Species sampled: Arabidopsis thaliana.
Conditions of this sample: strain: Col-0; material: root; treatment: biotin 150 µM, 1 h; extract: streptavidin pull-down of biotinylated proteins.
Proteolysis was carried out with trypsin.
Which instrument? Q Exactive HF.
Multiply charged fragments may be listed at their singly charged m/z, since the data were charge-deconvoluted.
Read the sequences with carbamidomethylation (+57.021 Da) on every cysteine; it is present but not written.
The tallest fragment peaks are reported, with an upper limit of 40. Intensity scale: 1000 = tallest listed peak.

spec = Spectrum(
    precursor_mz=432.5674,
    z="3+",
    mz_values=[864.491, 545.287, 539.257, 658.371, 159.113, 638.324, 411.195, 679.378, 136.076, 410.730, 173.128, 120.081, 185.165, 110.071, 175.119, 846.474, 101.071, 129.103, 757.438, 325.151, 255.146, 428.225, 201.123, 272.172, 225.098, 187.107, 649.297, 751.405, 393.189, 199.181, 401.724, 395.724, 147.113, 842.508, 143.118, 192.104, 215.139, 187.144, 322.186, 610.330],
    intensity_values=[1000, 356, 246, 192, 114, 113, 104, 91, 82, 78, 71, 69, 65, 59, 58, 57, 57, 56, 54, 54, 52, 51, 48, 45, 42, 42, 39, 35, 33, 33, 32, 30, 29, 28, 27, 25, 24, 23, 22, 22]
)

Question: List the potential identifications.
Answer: HSSVQVLLCPR (prob. 99%)

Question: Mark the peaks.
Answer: 101.071 = immonium Q; 110.071 = immonium H; 159.113 = SV-CO internal; 175.119 = y1; 187.107 = SV internal; 225.098 = b2; 255.146 = y2-NH3; 272.172 = y2; 393.189 = b4-H2O; 411.195 = b4; 539.257 = b5; 545.287 = y4; 610.330 = a6; 638.324 = b6; 658.371 = y5; 751.405 = b7; 757.438 = y6; 846.474 = b8-H2O; 864.491 = b8

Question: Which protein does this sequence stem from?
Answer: Phospholipase D beta 1 (PLDBETA1, P93733), residues 569 to 579 (other genes whose proteins hold it: 17).

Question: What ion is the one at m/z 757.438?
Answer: m/z 757.438 represents y6, namely the last 6 residues (VLLCPR), charge 1+.

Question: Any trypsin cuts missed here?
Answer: Missed sites: 0.

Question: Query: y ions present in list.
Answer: y1, y2, y4, y5 and y6.